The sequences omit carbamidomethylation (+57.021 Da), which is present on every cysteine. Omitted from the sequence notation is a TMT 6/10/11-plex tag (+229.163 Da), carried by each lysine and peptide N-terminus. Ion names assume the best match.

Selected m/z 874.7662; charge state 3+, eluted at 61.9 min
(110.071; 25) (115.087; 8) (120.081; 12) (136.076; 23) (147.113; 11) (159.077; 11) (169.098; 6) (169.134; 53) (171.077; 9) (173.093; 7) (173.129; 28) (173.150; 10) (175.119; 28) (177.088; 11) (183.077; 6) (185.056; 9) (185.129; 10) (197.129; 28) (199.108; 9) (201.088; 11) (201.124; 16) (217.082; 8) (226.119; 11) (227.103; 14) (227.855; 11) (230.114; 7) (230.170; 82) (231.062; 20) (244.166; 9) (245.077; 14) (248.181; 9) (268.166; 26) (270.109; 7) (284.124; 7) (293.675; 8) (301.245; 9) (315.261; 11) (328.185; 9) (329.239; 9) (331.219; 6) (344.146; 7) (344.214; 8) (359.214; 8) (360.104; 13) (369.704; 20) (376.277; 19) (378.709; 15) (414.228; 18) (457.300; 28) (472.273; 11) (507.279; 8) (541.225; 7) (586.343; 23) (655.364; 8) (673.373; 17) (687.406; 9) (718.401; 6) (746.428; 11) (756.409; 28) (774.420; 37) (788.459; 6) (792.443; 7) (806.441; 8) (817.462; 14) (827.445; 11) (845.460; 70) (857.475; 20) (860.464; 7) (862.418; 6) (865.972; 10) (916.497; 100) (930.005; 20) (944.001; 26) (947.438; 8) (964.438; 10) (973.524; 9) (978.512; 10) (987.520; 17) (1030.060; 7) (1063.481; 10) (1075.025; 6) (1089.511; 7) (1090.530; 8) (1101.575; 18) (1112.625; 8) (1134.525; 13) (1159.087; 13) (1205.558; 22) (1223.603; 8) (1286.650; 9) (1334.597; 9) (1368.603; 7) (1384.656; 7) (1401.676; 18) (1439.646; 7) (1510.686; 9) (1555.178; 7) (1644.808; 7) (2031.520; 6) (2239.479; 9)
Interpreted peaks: 177.088 y2 +AS, 1368.603 y12, 1439.646 y13 +A, 1510.686 y14 +A, 329.239 b1 +V, 457.300 b2 +Q, 586.343 b3 +E, 673.373 b4 +S, 774.420 b5 +T, 845.460 b6 +A, 916.497 b7 +A, 1112.625 b9 +PV, 806.441 b14++, 944.001 b16++ +FQ, 987.520 b17++ +S, 1101.575 b19++ +LD, 1159.087 b20++ +D, 1223.603 b21++ +E, 159.077 y2-H2O, 655.364 b4-H2O, 756.409 b5-H2O, 827.445 b6-H2O, 978.512 b17-H2O++, 301.245 a1, 746.428 a5, 817.462 a6, 230.114 AAS internal, 268.166 APV internal, 344.146 LDD internal, 360.104 DDE internal, 120.081 immonium F, 230.170 intact tag
First choice: VQESTAAPVAASNRFQSLDDEAS
Probability correct: 0.99
Alternatives: nothing close
Share of listed intensity explained: 45%
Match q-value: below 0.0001
Order not fixed by the main ion series: P8-V9, S12-R14, F15-Q16, L18-D19, A22-S23

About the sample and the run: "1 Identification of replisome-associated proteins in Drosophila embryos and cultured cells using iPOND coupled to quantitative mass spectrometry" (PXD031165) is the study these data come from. The sample was obtained from Drosophila melanogaster. Sample details: extract: iPOND streptavidin pull-down of EdU-labelled nascent chromatin; multiplexed conditions: EdU pulse and thymidine chase replicates. Protease: trypsin. Peptides were fragmented with HCD.